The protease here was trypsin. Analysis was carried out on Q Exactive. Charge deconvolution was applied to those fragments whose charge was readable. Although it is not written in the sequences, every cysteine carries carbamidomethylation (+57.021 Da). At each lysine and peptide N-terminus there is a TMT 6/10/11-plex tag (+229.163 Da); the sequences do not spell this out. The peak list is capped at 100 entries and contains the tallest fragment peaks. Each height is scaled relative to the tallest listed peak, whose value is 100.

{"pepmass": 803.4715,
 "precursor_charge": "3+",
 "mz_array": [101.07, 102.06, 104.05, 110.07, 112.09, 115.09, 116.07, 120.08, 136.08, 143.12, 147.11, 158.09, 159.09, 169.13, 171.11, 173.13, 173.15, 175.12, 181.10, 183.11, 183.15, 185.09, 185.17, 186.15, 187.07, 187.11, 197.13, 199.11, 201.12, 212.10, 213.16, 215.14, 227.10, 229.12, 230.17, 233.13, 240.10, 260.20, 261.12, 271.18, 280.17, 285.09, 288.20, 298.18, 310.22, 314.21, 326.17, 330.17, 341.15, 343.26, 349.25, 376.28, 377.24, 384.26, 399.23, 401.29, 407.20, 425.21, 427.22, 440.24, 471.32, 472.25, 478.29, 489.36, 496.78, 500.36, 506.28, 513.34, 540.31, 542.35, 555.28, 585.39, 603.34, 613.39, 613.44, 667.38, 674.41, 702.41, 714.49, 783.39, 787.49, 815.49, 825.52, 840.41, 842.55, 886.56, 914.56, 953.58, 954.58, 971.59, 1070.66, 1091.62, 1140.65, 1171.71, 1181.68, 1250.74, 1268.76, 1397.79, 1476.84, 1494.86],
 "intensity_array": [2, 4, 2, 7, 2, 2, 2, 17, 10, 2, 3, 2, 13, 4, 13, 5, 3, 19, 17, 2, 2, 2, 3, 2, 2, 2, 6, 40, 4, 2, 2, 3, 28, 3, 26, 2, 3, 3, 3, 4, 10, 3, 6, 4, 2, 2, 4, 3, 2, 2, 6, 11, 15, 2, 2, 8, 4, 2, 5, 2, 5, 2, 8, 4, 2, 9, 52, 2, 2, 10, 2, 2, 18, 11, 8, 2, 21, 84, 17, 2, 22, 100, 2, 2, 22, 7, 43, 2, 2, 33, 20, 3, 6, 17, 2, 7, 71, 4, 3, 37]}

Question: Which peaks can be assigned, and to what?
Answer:
101.07 imm Q
102.06 imm E
112.09 imm R-17
120.08 imm F
158.09 y1-17
169.13 int PV-28
171.11 int PT-28
173.13 int TV-28
175.12 y1
181.10 int PT-18
183.11 int TV-18
185.17 int VL-28
197.13 int PV
199.11 int PT
201.12 int TV
213.16 int VL
215.14 int TI
227.10 int Q[Deamidated]P
229.12 int VE
230.17 tag ion
271.18 y2-17
280.17 int PTV-18
288.20 y2
298.18 int PTV
310.22 int PVL
314.21 int TIV
326.17 int Q[Deamidated]PV
330.17 int TVE
349.25 a1
377.24 b1
384.26 y3-17
401.29 y3
425.21 int PEPT
427.22 int EPTV
478.29 a2
500.36 y4
506.28 b2
555.28 int PTVEQ
603.34 b3
613.44 y5
674.41 a4
702.41 b4
714.49 y6
787.49 a5
815.49 b5
825.52 y7-17
842.55 y7
886.56 a6
914.56 b6
953.58 y8-18
954.58 y8-17
971.59 y8
1070.66 y9
1140.65 b8
1171.71 y10
1250.74 y11-18
1268.76 y11
1397.79 y12
1476.84 y13-18
1494.86 y13

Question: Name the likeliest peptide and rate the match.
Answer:
#1 FQ[Deamidated]PVLVPEPTVEQTIVILR (0.99)